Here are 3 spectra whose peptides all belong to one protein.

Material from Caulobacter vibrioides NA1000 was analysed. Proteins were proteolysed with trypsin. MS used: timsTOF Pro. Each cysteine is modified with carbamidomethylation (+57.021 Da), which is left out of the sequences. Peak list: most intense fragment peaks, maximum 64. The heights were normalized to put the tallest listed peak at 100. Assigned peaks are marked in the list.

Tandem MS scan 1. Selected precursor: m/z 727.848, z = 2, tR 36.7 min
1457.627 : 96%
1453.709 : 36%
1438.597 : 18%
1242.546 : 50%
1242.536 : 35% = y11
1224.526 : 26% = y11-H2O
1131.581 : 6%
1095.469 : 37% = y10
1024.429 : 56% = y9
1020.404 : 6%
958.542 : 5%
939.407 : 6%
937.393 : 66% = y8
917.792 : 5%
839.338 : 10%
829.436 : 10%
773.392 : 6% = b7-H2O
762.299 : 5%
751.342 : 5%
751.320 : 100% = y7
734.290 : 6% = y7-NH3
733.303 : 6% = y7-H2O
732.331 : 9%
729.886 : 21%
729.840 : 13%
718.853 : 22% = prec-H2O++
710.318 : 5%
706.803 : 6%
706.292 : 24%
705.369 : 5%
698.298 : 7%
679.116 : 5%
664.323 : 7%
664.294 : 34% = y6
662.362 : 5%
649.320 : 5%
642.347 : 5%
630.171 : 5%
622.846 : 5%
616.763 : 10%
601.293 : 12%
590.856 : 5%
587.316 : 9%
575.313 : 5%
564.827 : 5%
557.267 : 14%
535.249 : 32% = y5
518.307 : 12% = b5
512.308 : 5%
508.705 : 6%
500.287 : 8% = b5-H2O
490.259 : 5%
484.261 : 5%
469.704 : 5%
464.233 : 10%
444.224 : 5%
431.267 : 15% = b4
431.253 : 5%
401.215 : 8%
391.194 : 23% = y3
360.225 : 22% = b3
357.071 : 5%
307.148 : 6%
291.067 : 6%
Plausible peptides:
- VLFASWSEGSSER: 0.99

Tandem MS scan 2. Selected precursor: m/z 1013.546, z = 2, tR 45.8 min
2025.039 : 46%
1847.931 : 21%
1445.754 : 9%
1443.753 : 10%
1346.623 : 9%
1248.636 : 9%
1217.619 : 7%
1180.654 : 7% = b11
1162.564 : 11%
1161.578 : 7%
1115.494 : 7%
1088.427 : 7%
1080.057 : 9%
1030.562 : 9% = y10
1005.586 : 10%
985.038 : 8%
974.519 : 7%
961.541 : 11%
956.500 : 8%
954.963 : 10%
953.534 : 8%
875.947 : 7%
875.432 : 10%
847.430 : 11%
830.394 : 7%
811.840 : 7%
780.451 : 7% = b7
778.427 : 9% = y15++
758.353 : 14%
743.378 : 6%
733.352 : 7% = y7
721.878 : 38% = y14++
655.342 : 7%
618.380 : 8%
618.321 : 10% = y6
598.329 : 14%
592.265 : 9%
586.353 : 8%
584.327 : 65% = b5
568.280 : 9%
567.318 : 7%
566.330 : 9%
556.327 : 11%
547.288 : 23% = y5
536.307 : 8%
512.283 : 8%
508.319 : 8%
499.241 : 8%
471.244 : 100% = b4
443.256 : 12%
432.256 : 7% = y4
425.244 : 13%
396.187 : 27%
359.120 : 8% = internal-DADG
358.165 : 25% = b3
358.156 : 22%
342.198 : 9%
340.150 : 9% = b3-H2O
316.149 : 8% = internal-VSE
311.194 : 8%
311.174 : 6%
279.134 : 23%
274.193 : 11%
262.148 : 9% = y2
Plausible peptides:
- EIDLLPVSEALLDADGISR: 0.99

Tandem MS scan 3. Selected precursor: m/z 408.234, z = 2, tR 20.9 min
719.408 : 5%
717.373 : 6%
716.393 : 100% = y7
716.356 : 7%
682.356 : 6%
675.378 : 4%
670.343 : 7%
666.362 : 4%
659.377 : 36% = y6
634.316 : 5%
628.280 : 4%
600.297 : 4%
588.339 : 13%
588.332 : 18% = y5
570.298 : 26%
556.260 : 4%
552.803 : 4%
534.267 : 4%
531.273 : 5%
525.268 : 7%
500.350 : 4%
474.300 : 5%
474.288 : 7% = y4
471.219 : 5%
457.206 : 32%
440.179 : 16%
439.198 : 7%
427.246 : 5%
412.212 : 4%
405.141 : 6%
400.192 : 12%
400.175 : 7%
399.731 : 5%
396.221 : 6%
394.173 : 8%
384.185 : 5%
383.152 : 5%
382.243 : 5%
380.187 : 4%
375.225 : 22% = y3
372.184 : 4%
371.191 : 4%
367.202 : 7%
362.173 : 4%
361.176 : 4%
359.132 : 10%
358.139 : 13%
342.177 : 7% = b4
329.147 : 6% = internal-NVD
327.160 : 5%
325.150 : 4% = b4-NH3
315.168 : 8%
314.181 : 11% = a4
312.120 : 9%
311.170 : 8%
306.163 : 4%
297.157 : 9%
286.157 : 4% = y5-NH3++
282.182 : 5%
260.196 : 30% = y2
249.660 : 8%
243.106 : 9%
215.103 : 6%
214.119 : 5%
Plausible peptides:
- VGANVDIK: 0.99

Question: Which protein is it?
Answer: Transcription-repair-coupling factor (mfd, A0A0H3C9F5).

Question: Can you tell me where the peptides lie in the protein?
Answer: VGANVDIK (135-142), EIDLLPVSEALLDADGISR (211-229), VLFASWSEGSSER (393-405).

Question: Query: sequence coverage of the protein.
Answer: Residue count: 40 covered of 1155 total (3%).